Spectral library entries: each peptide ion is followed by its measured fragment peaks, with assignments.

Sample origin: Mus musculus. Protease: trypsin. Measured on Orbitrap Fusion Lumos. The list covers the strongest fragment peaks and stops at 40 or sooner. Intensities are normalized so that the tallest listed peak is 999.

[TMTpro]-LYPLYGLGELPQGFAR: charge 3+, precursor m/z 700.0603
120.0806(112)[Imm-F] 136.0755(425)[Imm-Y] 143.1176(37)[internal GL-CO] 171.1125(40)[internal GL]
175.1187(101)[y1] 183.1490(46)[internal PL-CO] 187.0711(52)[internal GE] 211.1440(37)[internal PL]
226.1184(87)[internal PQ] 230.1700(70) 283.1399(50)[internal PQG] 300.1552(46)[internal LGE]
305.2143(99)[tag ion] 323.2247(44) 388.2881(40) 390.3034(83)[a1]
418.2983(425)[b1] 450.2457(73)[y4] 451.3198(180) 508.3412(46)
533.3239(47) 553.3665(73)[a2] 564.4036(40) 578.3047(56)[y5]
581.3617(999)[b2] 646.4095(45) 658.3308(96)[y6-NH3] 675.3568(777)[y6]
678.4149(183)[b3] 763.5035(137)[a4] 788.4410(219)[y7] 791.4984(632)[b4]
828.4647(40) 917.4832(95)[y8] 954.5610(116)[b5] 974.5042(480)[y9]
1011.5825(327)[b6] 1087.5894(63)[y10] 1144.6093(205)[y11] 1307.6709(89)[y12]
Match probability: 99%

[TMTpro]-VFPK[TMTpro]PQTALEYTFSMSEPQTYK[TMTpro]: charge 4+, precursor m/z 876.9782
110.0711(88) 115.0865(84) 120.0807(320)[Imm-F] 136.0756(282)[Imm-Y]
175.1189(161) 202.0821(124) 212.1029(76) 217.1335(117)[internal FP-CO]
226.1185(233)[internal PQ] 230.1701(329) 245.1284(155)[internal FP] 276.1664(135)
283.1400(110) 305.2144(474)[tag ion] 309.1556(109)[internal PQT-H2O] 323.2250(147)
327.1659(97)[internal PQT] 388.2888(324) 404.2826(302)[b1] 451.3197(715)[y1]
530.3618(92)[internal PK[TMTpro]] 551.3511(253)[b2] 563.3555(92) 614.3825(333)[y2]
647.3105(113) 693.3621(108) 715.4305(448)[y3] 806.4458(81)
826.4647(91)[y4-NH3] 922.5308(180)[y5-H2O] 940.5407(243)[y5] 1080.7056(999)[b4]
1305.8157(135)[b6] 1406.8630(171)[b7] 1477.9012(465)[b8] 1590.9832(316)[b9]
1720.0258(759)[b10] 1882.0834(271) 1966.1246(184)[b12-H2O] 2200.2227(106)[b14-H2O]
Match probability: 99%

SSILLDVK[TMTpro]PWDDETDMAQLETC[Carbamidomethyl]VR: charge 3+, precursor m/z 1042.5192
136.0754(373) 175.1187(221)[y1] 199.1801(138) 217.1333(220)
227.1752(146) 230.1699(263) 245.1283(167) 270.1447(999)[b3-H2O]
284.1392(146) 288.1553(412)[b3] 305.2143(669)[tag ion] 342.2024(159)[internal LLD]
388.2879(710) 401.2395(190)[b4] 451.3203(257) 461.3043(328)
514.1937(136)[internal PWDD] 532.3781(146) 535.2653(270)[y4] 548.1988(188)
560.3722(148) 647.4048(449)[internal DVK[TMTpro]] 664.3081(138)[y5] 702.3377(180)
760.4887(321)[internal LDVK[TMTpro]] 777.3919(208)[y6] 793.3471(186) 811.3566(178)
882.3946(177) 905.4495(189)[y7] 964.5546(590) 976.4868(276)[y8]
1011.4364(687) 1107.5278(477)[y9] 1174.4995(212) 1223.5585(205)
1323.6040(211)[y11] 1452.6450(253)[y12] 1567.6700(296)[y13] 1966.8346(474)
Match probability: 99%

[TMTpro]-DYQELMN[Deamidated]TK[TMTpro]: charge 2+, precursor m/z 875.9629
110.0710(66) 136.0754(95)[Imm-Y] 173.1493(49) 175.1185(74)
230.1616(46) 230.1698(592) 232.1768(48) 258.1081(65)[internal QE]
292.1287(63)[internal YQ] 305.2140(276)[tag ion] 323.2040(48) 323.2249(57)
348.2556(72) 388.2876(113) 396.2437(46) 406.2626(58)
420.2408(790)[b1] 421.1721(60)[internal YQE] 434.2568(75) 451.3196(313)[y1]
534.3567(53)[y2-H2O] 552.3669(999)[y2] 555.3091(121)[a2] 583.3041(281)[b2]
600.3315(116) 667.3939(447)[y3] 683.3677(114)[a3] 711.3621(428)[b3]
798.4339(160)[y4] 812.4087(262)[a4] 840.4045(925)[b4] 847.4256(47)
911.5185(71)[y5] 925.4933(143)[a5] 953.4883(568)[b5] 1084.5275(227)[b6]
1102.5378(50) 1199.5542(284)[b7] 1575.7800(49) 1593.7930(492)
Match probability: 99%